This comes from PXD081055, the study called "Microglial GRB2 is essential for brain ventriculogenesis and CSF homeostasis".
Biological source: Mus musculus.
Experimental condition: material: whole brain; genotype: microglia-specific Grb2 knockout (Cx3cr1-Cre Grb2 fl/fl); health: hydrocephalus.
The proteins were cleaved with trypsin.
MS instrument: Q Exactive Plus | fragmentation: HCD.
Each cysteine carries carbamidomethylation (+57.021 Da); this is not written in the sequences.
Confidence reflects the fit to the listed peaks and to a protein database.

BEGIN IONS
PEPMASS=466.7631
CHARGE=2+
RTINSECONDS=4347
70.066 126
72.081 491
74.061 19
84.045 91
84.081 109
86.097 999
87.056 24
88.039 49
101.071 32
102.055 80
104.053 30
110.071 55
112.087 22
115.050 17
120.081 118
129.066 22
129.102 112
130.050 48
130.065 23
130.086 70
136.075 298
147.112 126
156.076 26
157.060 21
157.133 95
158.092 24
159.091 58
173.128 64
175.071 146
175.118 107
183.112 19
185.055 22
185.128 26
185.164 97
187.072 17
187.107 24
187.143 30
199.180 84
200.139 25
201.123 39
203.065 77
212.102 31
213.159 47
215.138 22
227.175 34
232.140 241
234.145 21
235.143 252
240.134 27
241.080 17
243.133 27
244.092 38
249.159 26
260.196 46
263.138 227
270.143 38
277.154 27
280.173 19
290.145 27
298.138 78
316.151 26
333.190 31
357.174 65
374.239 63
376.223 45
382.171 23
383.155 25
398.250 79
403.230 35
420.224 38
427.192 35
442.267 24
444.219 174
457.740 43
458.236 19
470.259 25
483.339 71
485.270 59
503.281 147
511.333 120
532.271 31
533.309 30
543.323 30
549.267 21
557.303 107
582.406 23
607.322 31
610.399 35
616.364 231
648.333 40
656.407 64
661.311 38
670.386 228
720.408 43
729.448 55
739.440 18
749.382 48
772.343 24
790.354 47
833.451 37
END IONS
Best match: VYLLPDGR
Estimated confidence: 0.99
Calculated mass: 931.5127 Da
Explained intensity: 48%
Bonds covered: 6 of 7
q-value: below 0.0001
Precursor neutral mass: 931.512 Da
Order not fixed by the main ion series: P5-D6
Interpreted peaks: P immonium at 70.066; V immonium at 72.081; L/I immonium at 86.097; D immonium at 88.039; R-NH3 immonium at 112.087; Y immonium at 136.075; y1-NH3 at 158.092; y1 at 175.118; LL-CO internal at 199.180; LL internal at 227.175; y2 at 232.140; a2 at 235.143; YL-CO internal at 249.159; b2 at 263.138; YL internal at 277.154; b3 at 376.223; y4-NH3 at 427.192; y4 at 444.219; y5 at 557.303; y6 at 670.386; y7 at 833.451
Apparently also in the isolation window: RIQLVEEELDR/3 at m/z 467.26, with y2 at 290.145; b3 at 398.250; y3 at 403.230; b4 at 511.333; y4 at 532.271; b5 at 610.399; y5 at 661.311; b6 at 739.440; y6 at 790.354